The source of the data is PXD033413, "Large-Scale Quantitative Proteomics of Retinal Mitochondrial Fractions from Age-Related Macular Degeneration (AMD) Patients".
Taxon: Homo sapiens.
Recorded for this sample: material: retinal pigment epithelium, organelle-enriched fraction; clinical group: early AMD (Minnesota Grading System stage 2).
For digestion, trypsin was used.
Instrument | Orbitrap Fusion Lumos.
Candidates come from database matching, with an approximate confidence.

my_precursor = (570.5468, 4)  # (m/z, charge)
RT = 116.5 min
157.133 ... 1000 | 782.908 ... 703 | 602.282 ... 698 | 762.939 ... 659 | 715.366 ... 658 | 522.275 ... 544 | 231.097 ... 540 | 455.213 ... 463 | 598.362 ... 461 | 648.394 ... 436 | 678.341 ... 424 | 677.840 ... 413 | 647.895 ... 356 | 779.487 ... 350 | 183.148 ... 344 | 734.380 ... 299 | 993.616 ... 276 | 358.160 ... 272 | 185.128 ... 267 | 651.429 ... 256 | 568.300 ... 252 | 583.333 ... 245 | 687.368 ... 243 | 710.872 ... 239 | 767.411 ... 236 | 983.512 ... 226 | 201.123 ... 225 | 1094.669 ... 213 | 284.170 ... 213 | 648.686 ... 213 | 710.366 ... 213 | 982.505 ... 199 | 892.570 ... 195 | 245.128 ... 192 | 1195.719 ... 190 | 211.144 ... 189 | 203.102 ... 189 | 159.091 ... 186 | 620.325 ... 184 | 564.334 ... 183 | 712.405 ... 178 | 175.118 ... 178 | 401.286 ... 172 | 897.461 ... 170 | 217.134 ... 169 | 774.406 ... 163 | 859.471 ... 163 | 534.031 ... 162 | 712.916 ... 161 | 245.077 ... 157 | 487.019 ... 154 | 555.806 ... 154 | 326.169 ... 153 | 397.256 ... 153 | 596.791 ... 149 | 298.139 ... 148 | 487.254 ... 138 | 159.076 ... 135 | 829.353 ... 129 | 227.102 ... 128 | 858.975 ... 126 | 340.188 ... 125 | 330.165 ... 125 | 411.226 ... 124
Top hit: FPLEDIPLDEKEAAQWLHK
Confidence: 0.99
Competing matches: none
Mods: none
Calculated monoisotopic mass: 2278.1634 Da
Mass error: -2.3 ppm
Cleavages seen: 12 of 18
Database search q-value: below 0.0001
Precursor neutral mass: 2278.158 Da
Annotation:
* 284.170 = y2
* 397.256 = y3
* 583.333 = y4
* 982.505 = y8
* 555.806 = y9++
* 620.325 = y10++
* 677.840 = y11++
* 734.380 = y12++
* 782.908 = y13++
* 522.275 = y13+++
* 245.128 = b2
* 487.254 = b4
* 602.282 = b5
* 715.366 = b6
* 217.134 = a2
* 687.368 = a6
* 326.169 = int(DIP)
* 340.188 = int(PLE)
* 358.160 = int(LED)
* 455.213 = int(PLED)
* 568.300 = int(PLEDI)
* 159.091 = imm(W)
* 678.341 = y11++ M+1
* 983.512 = y8 M+1